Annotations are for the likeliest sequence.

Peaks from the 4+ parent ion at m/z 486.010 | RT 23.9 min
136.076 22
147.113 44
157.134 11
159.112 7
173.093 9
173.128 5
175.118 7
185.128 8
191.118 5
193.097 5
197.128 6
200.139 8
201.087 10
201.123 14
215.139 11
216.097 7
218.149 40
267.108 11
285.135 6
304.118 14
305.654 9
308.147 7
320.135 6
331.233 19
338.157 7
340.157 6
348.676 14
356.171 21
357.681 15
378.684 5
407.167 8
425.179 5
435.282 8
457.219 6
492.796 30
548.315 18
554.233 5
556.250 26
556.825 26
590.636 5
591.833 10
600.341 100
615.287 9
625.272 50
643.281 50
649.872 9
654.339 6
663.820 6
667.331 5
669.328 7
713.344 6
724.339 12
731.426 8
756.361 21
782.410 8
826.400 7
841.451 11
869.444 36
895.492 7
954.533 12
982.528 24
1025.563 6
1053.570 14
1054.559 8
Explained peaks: 147.11 y1 +K | 218.15 y2 +A | 331.23 y3 +L | 435.28 y8++ | 492.80 y9++ +D | 556.83 y10++ +Q | 600.34 y11++ +S | 649.87 y12++ +V | 356.17 b3 +AFH | 556.25 b5 +EA | 643.28 b6 +S | 200.14 y2-H2O | 201.12 y2-NH3 | 548.32 y10-NH3++ | 338.16 b3-H2O | 625.27 b6-H2O | 724.34 b7-H2O | 191.12 a2 | 615.29 a6 | 157.13 internal AI-CO | 173.09 internal TA | 185.13 internal AI | 201.09 internal EA | 216.10 internal SQ | 267.11 internal HE | 285.14 internal FH | 425.18 internal HEAS
Suggested sequence: AFHEASVSQDRPTAILAK
How sure: confident
Other contenders: none
Bonds covered: 10 of 17 | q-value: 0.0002 | Measured neutral mass: 1940.011 Da

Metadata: The sample was sourced from Pocillopora acuta. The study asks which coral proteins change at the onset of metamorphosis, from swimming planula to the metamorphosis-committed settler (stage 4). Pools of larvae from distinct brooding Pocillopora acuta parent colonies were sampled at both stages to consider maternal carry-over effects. Experimental condition: material: whole larvae (pool of 10); time: stage 4 settler. Proteins were subjected to digestion with trypsin. Instrument: Q Exactive HF; fragmentation: HCD.